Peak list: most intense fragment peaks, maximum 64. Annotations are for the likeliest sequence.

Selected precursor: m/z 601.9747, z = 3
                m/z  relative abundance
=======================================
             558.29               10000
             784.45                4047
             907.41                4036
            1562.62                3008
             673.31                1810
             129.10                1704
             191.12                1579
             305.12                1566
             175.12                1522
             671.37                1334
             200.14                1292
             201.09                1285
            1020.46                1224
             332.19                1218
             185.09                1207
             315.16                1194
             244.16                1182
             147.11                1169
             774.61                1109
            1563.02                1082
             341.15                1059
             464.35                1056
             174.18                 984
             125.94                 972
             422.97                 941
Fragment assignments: y1-H2O at 129.10, y1 at 147.11, y2-H2O at 200.14, internal AE at 201.09, y3-NH3 at 315.16, y3 at 332.19, internal PEN at 341.15, y5 at 558.29, b6 at 671.37, y6 at 673.31, b7 at 784.45, y9 at 1020.46
Likeliest peptide: KQVVDTLFAEDPENAK (fairly high)
Molecular formula: C79H126N20O28 | Monoisotopic mass: 1802.9050 Da | Matched intensity: 57% | Cleavages seen: 6 of 15 | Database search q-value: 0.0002 | Protein: Cupin type-1 domain-containing protein (BJF96_g6168, A0A2J8DTG0) | Protein positions: 419-434 | Order not shown by the fragments: K1-T6, F8-E10, P12-E13, N14-A15

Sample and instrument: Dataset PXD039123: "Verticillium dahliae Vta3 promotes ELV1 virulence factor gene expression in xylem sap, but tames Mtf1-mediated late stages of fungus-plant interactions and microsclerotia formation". Sample source (organism): Verticillium dahliae JR2. The sample: strain: JR2; material: mycelium; medium: potato dextrose medium; time: 5 days growth; extract: GFP-Trap pull-down eluate. For digestion, trypsin was used. The peptides were measured on Q Exactive HF. Peaks come from MaxQuant's processed lists, in which most multiply charged fragments are given as 1+.